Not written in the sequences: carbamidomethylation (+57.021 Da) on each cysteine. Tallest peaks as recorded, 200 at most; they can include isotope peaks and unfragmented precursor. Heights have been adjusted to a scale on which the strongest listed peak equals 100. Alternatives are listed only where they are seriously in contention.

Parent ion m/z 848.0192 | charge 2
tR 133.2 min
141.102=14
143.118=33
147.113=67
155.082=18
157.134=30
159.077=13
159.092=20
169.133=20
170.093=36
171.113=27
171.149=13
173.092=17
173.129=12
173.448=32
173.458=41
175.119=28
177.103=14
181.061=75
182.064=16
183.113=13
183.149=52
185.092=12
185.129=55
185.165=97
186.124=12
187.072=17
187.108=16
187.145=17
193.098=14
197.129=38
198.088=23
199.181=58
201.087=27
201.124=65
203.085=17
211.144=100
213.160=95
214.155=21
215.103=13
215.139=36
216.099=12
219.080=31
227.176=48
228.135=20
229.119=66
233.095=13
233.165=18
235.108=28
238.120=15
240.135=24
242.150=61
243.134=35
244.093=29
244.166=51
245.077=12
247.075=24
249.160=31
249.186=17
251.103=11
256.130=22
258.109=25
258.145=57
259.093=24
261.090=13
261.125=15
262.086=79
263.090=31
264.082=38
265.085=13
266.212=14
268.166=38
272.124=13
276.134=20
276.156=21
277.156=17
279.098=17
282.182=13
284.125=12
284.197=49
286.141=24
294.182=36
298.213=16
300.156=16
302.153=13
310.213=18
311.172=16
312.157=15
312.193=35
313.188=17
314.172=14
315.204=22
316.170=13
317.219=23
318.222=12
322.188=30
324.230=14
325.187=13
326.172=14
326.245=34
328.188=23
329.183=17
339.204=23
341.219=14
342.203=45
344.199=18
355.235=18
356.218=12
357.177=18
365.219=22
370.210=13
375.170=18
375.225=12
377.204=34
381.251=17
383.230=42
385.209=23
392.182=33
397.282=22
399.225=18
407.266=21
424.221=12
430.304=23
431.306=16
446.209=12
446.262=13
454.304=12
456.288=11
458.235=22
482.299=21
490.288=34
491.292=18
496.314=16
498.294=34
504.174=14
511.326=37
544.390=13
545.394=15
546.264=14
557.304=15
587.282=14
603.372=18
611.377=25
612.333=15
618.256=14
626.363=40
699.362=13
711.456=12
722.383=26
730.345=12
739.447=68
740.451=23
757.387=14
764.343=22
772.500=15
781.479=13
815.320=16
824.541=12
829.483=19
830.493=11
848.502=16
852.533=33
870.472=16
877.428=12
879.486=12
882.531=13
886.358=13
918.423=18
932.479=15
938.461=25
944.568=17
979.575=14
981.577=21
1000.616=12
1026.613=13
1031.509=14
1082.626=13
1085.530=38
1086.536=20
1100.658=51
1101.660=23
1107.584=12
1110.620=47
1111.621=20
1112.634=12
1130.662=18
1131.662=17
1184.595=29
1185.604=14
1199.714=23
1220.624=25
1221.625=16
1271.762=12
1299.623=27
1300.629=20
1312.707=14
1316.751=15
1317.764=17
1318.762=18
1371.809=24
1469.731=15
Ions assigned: none
Sequence: unknown
Precursor neutral mass: 1694.024 Da

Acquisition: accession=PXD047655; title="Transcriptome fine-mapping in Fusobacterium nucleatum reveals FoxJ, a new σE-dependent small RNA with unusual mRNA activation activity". Derived from Fusobacterium nucleatum subsp. nucleatum ATCC 23726. The study maps transcript 5' and 3' ends in Fusobacterium nucleatum and characterises FoxJ, a sigma E-dependent small RNA. Proteomics compared cells overexpressing FoxJ from a plasmid with empty-plasmid controls, by analysis of an excised SDS gel band and by label-free total proteome analysis. Conditions of this sample: strain: ATCC 23726; material: cells; genome: NZ_CP028109.1. Proteins were digested with trypsin. Spectra were recorded on Orbitrap Fusion using HCD fragmentation.